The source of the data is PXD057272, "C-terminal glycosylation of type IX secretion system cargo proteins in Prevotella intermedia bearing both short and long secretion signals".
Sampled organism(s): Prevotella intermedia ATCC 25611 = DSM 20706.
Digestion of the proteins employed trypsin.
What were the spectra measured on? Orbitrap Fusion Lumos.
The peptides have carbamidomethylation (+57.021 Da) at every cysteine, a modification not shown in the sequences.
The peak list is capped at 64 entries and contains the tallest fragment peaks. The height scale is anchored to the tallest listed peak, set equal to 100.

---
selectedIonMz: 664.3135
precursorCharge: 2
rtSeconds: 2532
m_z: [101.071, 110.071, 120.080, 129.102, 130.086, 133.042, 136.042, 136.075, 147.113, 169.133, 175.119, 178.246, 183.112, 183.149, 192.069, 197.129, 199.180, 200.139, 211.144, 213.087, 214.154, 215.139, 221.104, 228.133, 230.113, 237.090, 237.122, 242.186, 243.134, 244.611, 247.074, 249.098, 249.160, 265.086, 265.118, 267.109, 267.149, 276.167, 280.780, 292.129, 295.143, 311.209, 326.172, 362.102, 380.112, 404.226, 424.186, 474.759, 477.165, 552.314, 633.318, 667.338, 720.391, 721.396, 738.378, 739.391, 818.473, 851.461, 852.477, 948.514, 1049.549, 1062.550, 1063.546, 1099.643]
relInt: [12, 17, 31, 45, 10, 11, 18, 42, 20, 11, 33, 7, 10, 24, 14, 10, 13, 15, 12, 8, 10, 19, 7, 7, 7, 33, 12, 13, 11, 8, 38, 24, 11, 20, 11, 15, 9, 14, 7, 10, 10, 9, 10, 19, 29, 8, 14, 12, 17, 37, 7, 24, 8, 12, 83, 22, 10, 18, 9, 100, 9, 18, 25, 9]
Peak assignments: 175.119 is y1 +R | 276.167 is y2 +T | 552.314 is y4 +YL | 667.338 is y5 +D | 738.378 is y6 +A | 851.461 is y7 +I | 948.514 is y8 +P | 474.759 is y8^2 | 1063.546 is y9 +D | 265.086 is b2 +M[Dioxidation]T | 380.112 is b3 +D | 477.165 is b4 +P | 247.074 is b2-18 | 362.102 is b3-18 | 136.042 is a1 | 237.090 is a2 | 183.149 is int. PI-28 | 197.129 is int. LT-18 | 211.144 is int. PI | 213.087 is int. DP | 215.139 is int. LT | 326.172 is int. DPI | 136.075 is immonium Y
Peptide call: M[Dioxidation]TDPIADYLTR
Estimated probability: 90%
Modified residues: dioxidation on M1
Chemical formula: C56H90N14O21S
Monoisotopic mass: 1326.6126 Da
Mass error: -0.1 ppm
Intensity explained: 55%
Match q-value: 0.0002
Source protein: Small ribosomal subunit protein uS8 (rpsH, A0A0S3UJH9)
Position in protein: 1-11
Taxon: Prevotella intermedia